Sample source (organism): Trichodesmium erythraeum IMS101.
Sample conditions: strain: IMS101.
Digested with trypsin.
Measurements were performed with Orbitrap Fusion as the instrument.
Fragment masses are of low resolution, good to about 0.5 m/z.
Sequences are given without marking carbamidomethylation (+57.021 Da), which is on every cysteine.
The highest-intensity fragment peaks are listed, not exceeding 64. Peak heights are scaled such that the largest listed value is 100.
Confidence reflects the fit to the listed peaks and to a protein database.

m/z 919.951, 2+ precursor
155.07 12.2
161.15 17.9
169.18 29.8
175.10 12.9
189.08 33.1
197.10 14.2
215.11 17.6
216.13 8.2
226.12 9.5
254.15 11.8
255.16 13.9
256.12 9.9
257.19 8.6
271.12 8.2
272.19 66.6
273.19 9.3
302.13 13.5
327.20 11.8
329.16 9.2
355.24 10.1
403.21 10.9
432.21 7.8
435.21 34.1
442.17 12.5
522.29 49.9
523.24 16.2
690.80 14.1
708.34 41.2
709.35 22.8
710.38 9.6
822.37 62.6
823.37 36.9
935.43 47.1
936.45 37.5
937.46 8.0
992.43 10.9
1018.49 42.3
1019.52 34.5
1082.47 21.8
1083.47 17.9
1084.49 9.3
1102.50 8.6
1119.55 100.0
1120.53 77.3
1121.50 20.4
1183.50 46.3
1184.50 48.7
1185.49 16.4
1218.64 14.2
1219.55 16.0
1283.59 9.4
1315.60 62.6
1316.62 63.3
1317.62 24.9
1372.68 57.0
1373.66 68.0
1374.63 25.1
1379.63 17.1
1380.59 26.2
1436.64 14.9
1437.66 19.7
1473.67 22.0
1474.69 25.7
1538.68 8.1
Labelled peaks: 175.10 [y1] | 272.19 [y2] | 435.21 [y3] | 522.29 [y4] | 708.34 [y5] | 822.37 [y6] | 935.43 [y7] | 1082.47 [y8] | 1183.50 [y9] | 1379.63 [y11] | 690.80 [y11²⁺] | 1436.64 [y12] | 189.08 [b2] | 302.13 [b3] | 403.21 [b4] | 254.15 [y2-H2O] | 255.16 [y2-NH3] | 442.17 [b5-H2O] | 161.15 [a2] | 432.21 [a5] | 523.24 [y4 iso1] | 709.35 [y5 iso1] | 823.37 [y6 iso1] | 1083.47 [y8 iso1]
Putative peptide: GMLTGPVTM(ox)LNWSYPR
Est. probability: 0.99
Modified residues: oxidation on M9
Calculated mass: 1837.8855 Da
Matched intensity: 39%
Cleavages seen: 13 of 15
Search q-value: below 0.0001
Protein: 5-methyltetrahydropteroyltriglutamate--homocysteine methyltransferase (metE, Q117R7)
Precursor neutral mass: 1837.887 Da
Order taken from the database: G1-M2, P6-V7